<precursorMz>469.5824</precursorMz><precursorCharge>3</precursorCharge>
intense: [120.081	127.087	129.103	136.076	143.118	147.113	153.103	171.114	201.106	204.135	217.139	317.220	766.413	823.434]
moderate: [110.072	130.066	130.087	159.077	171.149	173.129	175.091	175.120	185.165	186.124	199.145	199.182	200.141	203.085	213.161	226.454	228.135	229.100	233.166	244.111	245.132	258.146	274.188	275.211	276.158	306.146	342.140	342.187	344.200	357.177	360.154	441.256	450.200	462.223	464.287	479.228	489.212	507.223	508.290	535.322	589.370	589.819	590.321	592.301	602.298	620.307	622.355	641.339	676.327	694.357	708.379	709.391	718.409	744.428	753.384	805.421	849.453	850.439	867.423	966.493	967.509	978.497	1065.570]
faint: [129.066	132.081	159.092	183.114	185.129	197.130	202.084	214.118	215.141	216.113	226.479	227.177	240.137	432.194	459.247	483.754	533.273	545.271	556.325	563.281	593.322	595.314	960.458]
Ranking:
- PMIVVNYKGEEK | 0.99
Modifications: none
Calculated mass: 1405.7275 Da
Error: -1.5 ppm
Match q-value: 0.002
Ion assignments:
129.103 y1-18
130.066 y2-17^2
130.087 y1-17
136.076 immonium Y
147.113 y1
201.106 a2
229.100 b2
258.146 y2-18
276.158 y2
342.187 b3
441.256 b4
462.223 y4
483.754 y8^2
589.819 y10^2
590.321 y5
753.384 y6
867.423 y7
966.493 y8
1065.570 y9

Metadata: Digestion of the proteins employed trypsin. Precursors were fragmented using HCD.